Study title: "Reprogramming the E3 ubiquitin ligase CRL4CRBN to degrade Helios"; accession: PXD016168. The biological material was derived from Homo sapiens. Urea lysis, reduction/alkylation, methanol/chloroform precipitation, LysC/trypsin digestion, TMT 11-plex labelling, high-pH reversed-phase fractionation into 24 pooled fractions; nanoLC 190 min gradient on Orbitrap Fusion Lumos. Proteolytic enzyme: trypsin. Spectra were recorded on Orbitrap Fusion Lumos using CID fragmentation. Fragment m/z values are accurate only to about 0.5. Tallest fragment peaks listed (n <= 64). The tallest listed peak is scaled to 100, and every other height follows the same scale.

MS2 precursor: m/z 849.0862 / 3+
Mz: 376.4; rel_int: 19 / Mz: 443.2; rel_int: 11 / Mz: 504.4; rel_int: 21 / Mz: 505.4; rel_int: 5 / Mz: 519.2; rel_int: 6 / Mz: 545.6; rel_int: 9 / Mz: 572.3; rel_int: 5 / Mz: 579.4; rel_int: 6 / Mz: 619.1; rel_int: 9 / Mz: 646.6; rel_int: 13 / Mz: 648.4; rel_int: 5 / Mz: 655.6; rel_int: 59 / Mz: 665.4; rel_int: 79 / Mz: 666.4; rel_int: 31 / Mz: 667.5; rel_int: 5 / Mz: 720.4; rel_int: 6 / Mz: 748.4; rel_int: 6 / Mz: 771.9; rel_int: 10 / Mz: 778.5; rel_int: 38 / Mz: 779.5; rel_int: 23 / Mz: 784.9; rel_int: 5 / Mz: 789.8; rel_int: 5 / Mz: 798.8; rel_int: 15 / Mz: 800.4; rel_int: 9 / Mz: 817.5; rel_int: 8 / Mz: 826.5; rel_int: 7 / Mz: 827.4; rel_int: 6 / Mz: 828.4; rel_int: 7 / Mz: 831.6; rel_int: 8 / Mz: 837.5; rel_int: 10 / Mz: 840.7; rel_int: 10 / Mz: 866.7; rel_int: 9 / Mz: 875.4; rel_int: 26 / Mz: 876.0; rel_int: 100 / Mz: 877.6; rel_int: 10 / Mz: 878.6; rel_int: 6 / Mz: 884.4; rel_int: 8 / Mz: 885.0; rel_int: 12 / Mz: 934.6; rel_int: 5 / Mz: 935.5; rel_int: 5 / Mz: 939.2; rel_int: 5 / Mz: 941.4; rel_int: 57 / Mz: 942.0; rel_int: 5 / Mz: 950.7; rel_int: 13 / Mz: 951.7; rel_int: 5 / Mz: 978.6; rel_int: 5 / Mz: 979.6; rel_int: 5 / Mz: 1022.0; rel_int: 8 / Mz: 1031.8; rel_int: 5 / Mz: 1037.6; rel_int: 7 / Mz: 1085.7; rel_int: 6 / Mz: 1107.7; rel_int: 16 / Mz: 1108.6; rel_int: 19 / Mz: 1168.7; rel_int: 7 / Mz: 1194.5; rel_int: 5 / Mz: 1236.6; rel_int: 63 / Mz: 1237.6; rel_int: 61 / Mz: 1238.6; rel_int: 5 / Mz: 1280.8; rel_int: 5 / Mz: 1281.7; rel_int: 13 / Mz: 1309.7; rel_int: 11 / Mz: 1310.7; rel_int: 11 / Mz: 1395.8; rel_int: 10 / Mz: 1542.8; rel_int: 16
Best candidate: (tmt)-LEFEETEEPDFTALC(cam)Q(deam)K(tmt)
Match probability: 99%
Modified residues: a TMT 6/10/11-plex tag on the N-terminus, carbamidomethylation on C15, deamidation on Q16 and a TMT 6/10/11-plex tag on K17; Molecular formula: C107[13C]8H175N21[15N]2O39S; Precursor error: +0.8 ppm; Share of listed intensity explained: 59%; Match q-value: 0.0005; Observed mass: 2544.237 Da
Assigned peaks: y1 = 376.4, b8++ = 619.1, y9-H2O++ = 646.6, y3-NH3 = 648.4, y9++ = 655.6, y3 = 665.4, y3 isotope = 666.4, b4 = 748.4, y4 = 778.5, y4 isotope = 779.5, b11++ = 798.8, y5-H2O = 831.6, b5 = 877.6, b5 isotope = 878.6, b13++ = 884.4, b14++ = 941.4, y6 = 950.7, y6 isotope = 951.7, b6 = 978.6, y15++ = 1037.6, b16++ = 1085.7, b7 = 1107.7, b8 = 1236.6, b8 isotope = 1237.6, y9 = 1309.7, y9 isotope = 1310.7